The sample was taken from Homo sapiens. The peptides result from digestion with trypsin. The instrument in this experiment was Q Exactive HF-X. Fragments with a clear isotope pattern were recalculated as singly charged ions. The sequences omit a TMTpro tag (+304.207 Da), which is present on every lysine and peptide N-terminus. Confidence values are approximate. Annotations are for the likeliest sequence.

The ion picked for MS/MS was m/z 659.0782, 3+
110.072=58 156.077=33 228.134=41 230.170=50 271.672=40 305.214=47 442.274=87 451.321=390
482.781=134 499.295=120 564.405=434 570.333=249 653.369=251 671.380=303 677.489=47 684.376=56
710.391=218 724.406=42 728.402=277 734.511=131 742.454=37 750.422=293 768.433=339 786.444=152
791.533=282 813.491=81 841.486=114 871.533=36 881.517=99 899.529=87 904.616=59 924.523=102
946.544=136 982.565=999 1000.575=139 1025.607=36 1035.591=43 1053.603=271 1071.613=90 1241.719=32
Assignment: no confident match